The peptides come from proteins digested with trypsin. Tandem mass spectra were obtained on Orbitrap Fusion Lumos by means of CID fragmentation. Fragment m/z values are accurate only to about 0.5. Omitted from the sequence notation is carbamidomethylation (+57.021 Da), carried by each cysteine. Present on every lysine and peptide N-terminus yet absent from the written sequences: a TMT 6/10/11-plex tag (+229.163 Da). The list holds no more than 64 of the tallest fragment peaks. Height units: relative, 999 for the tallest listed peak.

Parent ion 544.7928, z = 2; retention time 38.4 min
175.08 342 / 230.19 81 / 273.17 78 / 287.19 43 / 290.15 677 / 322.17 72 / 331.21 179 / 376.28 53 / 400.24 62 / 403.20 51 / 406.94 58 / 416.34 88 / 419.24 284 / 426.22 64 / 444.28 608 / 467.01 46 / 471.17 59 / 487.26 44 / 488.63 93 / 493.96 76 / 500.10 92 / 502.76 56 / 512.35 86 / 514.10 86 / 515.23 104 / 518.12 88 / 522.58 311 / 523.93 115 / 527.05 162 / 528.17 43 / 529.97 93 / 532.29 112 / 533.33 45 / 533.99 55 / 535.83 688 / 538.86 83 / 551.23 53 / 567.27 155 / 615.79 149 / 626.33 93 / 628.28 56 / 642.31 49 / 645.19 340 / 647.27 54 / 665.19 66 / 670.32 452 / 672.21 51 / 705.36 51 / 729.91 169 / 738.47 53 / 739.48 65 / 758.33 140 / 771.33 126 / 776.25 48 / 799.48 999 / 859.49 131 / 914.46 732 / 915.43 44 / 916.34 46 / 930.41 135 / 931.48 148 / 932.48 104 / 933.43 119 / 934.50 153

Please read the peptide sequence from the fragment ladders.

The uncharged mass of the precursor at m/z 544.7928 (2+) is 1087.571 Da.

y ions: C-terminus first, starting mass water plus a proton (19.018):
y1 175.08: +156.06 = R
y2 290.15: +115.07 = D
y3 419.24: +129.09 = E
y5 645.19: +225.95 = a gap that fits E + P, or L/I + L/I (order open)
y6 758.33: +113.14 = L/I
From the final y ion to the full peptide (MH+): 330.25 = T with the terminal +229.16

b-ion series, N-terminus onward, starting at 1.007 (a proton):
b1 331.21: +330.20 = T with the terminal +229.16
b2 444.28: +113.07 = L/I
b4 670.32: +226.04 = a gap that fits E + P, or L/I + L/I (order open)
b5 799.48: +129.16 = E
b6 914.46: +114.98 = D
MH+ minus water minus the last b ion: 156.11 = R

Result: TL<226.04>EDR, incomplete where a mass is shown. L stands for leucine or isoleucine, which have the same mass.

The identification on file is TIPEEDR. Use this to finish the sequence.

PE accounts for the 226.04 gap (calc. 226.095).
Its calculated mass is 1087.571 Da, and the precursor gives 1087.571.

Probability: 95%
Ions assigned: b5 = 799.48, b6 = 914.46, parent-H2O^2+ = 535.83, y2 = 290.15, b2 = 444.28, b4 = 670.32, y1 = 175.08, y5 = 645.19, y3 = 419.24, b1 = 331.21, y6 = 758.33, a2 = 416.34, y2-NH3 = 273.17, b2-H2O = 426.22, y5-NH3 = 628.28, b6 isotope = 915.43